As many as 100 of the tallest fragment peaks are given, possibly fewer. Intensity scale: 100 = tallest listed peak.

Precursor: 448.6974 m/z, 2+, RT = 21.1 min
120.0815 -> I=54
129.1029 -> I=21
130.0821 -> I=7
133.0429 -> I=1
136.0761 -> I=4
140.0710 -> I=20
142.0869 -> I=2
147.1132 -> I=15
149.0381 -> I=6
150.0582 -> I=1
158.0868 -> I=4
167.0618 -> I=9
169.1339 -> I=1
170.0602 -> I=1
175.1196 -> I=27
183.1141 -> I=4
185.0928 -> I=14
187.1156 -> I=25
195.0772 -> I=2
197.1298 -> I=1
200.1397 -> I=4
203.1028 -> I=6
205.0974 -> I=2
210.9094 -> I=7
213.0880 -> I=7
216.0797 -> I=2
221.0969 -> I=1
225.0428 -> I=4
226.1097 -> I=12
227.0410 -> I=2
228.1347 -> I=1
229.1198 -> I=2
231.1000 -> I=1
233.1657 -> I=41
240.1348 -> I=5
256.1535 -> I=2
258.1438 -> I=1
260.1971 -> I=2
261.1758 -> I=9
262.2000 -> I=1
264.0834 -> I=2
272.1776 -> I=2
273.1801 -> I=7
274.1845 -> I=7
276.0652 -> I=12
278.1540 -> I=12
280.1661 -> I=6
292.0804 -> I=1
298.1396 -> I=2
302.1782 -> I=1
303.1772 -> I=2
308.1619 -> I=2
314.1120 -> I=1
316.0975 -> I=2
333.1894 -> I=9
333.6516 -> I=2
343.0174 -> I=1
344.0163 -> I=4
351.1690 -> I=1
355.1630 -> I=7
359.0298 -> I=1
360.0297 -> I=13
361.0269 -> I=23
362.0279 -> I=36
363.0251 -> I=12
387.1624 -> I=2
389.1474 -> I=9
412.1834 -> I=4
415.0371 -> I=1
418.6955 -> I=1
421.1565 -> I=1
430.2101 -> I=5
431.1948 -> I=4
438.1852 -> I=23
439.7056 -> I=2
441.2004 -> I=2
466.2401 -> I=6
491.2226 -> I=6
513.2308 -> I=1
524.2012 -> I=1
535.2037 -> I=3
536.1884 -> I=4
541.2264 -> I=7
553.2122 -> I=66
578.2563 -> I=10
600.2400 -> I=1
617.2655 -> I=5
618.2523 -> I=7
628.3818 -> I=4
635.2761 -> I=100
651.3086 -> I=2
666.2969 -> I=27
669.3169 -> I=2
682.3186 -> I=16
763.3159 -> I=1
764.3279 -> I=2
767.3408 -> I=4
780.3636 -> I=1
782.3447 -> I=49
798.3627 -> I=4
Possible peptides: {"ETIDC[Carbamidomethyl]MK": "99%"}
Modified residues: carbamidomethylation on C5
Theoretical neutral mass: 895.3779 Da
Mass error: +2.6 ppm
Share of listed intensity explained: 22%
Bonds covered: 6 of 6
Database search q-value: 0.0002
From protein: Orotate phosphoribosyltransferase (pyrE, Q57E89)
Protein positions: 127-133
Organism: Brucella abortus
Measured neutral mass: 895.380 Da
Order not fixed by the main ion series: none
Explained peaks: 147.1132: y1; 278.1540: y2; 438.1852: y3; 553.2122: y4; 666.2969: y5; 333.6516: y5^2; 767.3408: y6; 231.1000: b2; 129.1029: y1-H2O; 421.1565: y3-NH3; 535.2037: y4-H2O; 536.1884: y4-NH3; 213.0880: b2-H2O; 441.2004: b4-H2O; 203.1028: a2; 133.0429: immonium C(cam)

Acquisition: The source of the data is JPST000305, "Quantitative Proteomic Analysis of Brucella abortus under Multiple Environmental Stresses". Sample origin: Brucella abortus. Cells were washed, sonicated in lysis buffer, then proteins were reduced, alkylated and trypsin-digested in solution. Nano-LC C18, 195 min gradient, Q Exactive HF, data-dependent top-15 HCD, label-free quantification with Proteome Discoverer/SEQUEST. Sample conditions: strain: 104-M; material: cells. Cleaved with trypsin.